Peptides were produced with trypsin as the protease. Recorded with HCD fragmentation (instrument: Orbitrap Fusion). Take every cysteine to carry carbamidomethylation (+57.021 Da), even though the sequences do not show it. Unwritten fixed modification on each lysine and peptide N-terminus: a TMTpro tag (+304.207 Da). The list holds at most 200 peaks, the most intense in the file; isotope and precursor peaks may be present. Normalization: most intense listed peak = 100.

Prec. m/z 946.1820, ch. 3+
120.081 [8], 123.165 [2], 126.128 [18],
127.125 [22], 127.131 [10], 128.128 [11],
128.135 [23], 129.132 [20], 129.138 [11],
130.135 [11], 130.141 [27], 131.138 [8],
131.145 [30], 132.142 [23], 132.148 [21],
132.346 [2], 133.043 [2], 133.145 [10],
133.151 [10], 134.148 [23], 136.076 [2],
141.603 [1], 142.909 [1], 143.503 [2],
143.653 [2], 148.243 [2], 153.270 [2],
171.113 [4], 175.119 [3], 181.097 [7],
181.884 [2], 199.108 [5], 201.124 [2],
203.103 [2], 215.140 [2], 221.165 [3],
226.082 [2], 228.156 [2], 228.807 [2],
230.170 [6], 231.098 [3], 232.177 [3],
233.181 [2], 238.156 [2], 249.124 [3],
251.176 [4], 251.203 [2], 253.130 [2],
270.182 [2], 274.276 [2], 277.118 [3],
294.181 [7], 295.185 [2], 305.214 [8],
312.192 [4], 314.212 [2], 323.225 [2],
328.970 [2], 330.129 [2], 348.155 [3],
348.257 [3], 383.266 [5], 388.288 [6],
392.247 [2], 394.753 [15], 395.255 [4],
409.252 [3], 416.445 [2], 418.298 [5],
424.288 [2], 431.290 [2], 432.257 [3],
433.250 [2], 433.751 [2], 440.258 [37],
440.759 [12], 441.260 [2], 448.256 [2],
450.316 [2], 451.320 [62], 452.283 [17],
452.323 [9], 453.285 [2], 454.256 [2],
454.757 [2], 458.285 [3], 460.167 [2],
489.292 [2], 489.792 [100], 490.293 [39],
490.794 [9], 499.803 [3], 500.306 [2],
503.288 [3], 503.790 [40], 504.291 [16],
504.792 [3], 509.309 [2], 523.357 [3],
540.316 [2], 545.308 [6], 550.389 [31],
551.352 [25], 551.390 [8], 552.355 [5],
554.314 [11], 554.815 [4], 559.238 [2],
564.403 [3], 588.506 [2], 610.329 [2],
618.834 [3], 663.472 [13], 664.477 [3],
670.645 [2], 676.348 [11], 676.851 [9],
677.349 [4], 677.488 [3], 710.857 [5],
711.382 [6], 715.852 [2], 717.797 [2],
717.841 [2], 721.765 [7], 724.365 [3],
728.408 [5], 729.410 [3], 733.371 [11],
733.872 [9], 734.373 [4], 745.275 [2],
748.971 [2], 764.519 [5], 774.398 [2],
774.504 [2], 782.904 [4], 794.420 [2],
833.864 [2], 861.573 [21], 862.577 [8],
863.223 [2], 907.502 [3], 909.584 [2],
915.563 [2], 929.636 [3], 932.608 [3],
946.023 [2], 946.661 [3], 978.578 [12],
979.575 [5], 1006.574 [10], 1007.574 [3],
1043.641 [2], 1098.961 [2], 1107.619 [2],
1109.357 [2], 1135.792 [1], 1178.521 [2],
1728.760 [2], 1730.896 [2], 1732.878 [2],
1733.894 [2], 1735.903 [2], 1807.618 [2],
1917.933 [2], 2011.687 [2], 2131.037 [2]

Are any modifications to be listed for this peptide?
Yes, the peptide carries oxidation on M4.

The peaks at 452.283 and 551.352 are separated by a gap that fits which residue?
The gap comes to 99.069. The residue that fits is valine (V), residue mass 99.068.

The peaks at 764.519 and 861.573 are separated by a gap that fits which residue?
The step is 97.054; proline (P) has residue mass 97.053 and matches it.

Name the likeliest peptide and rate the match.
FVCM[+15.9949]LVTEDNVFEAPTLVK (prob. 90%)

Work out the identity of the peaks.
451.32 is y1, 550.39 is y2, 663.47 is y3, 764.52 is y4, 861.57 is y5, 431.29 is y5++, 932.61 is y6, 452.28 is b1, 551.35 is b2, 711.38 is b3, 1043.64 is y7-H2O, 794.42 is b4-CH4SO, 907.50 is b5-CH4SO, 1006.57 is b6-CH4SO, 1107.62 is b7-CH4SO, 424.29 is a1, 523.36 is a2, 294.18 is int(PTL-H2O), 312.19 is int(PTL), 348.16 is int(FEA), 460.17 is int(TEDN), 120.08 is Imm-F, 133.04 is Imm-C(cam), 305.21 is whole tag, 126.13 is reporter ion, 127.13 is reporter ion, 127.13 is reporter ion, 128.13 is reporter ion, 128.14 is reporter ion, 129.13 is reporter ion, 129.14 is reporter ion, 130.14 is reporter ion, 130.14 is reporter ion, 131.14 is reporter ion, 131.15 is reporter ion, 132.14 is reporter ion, 132.15 is reporter ion, 133.15 is reporter ion, 133.15 is reporter ion, 134.15 is reporter ion, 295.19 is int(PTL-H2O) iso1, 452.32 is y1 iso1, 453.29 is b1 iso1, 551.39 is y2 iso1, 552.36 is b2 iso1, 664.48 is y3 iso1, 862.58 is y5 iso1, 1007.57 is b6-CH4SO iso1